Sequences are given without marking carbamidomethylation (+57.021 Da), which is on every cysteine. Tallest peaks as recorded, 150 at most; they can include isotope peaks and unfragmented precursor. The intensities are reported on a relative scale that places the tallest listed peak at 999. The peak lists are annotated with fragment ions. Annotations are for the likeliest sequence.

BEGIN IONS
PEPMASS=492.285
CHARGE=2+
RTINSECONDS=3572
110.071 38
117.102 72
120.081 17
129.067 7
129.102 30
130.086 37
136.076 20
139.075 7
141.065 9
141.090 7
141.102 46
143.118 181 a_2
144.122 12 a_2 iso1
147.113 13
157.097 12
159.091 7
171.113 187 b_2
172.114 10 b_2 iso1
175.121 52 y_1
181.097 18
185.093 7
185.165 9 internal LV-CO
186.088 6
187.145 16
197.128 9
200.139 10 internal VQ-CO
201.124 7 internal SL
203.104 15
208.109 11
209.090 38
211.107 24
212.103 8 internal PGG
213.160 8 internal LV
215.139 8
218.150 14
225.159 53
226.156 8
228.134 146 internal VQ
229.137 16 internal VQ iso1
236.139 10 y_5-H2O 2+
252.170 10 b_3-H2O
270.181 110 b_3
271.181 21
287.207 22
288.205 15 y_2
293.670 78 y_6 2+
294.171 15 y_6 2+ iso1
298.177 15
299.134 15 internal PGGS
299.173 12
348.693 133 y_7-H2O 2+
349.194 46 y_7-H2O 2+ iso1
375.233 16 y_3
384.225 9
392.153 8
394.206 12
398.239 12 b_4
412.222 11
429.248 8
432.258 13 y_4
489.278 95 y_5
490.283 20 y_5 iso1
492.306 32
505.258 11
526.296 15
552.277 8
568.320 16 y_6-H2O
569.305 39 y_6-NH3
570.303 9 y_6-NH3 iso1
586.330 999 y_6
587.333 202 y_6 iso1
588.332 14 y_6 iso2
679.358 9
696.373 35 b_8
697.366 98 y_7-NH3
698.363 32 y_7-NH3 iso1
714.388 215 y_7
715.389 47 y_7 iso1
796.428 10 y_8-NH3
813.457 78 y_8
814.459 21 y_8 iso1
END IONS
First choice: GLVQPGGSLR [very high]
Modifications: none
Calculated mass: 982.5560 Da
Precursor neutral mass: 982.555 Da

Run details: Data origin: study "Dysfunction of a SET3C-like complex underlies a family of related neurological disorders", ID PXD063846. The sample material stems from Mus musculus. The sample: strain: Flp-In T-REx 293; material: cells; genotype: TBLR1 knockout; treatment: bait: wild-type TBLR1-mCherry. Protease for the digest: trypsin. Fragmentation by HCD.